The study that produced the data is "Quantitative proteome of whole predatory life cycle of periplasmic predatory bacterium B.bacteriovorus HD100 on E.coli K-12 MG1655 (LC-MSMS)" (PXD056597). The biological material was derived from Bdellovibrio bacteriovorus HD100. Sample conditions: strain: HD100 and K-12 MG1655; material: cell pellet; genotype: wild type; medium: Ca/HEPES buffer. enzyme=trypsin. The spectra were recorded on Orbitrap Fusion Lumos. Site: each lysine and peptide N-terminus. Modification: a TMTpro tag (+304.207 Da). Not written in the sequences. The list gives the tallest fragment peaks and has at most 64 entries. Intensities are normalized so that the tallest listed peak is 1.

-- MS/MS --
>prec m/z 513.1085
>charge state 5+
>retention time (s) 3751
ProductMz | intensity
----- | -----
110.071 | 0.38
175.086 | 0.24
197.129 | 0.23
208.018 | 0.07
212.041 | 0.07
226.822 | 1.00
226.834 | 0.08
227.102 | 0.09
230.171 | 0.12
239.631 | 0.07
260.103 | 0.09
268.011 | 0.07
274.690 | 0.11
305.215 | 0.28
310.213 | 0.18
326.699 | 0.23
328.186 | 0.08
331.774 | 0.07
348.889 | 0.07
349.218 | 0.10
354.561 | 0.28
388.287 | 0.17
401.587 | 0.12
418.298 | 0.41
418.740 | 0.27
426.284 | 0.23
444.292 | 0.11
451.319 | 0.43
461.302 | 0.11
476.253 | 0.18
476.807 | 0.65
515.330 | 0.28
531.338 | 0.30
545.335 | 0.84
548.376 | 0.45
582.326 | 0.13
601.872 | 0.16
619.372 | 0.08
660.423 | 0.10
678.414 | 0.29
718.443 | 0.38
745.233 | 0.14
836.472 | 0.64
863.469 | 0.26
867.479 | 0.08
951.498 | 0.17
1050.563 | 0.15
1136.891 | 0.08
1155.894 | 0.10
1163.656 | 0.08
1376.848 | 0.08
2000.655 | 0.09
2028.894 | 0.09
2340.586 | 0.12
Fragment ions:
| m/z | ion |
|---|---|
| 444.292 | y(4) |
| 515.330 | y(5) |
| 326.699 | y(6)++ |
| 836.472 | y(8) |
| 418.740 | y(8)++ |
| 951.498 | y(9) |
| 476.253 | y(9)++ |
| 1050.563 | y(10) |
| 1163.656 | y(11) |
| 582.326 | y(11)++ |
| 426.284 | b(2)++ |
| 476.807 | b(3)++ |
| 545.335 | b(4)++ |
| 601.872 | b(5)++ |
| 401.587 | b(5)+++ |
| 310.213 | int(LPV) |
| 328.186 | int(IVD) |
| 110.071 | immonium H |
| 305.215 | cleaved tag |
Assignment: KNTHLPVIVDPSHAVGIR
P(correct): 0.99
Close rivals: none found
Precursor mass error: -1.5 ppm
Cleavages seen: 11 of 17
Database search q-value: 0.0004
Taxon: Bdellovibrio bacteriovorus
Residues the ladder does not order: K1-N2, P6-V7, P11-S12, V15-R18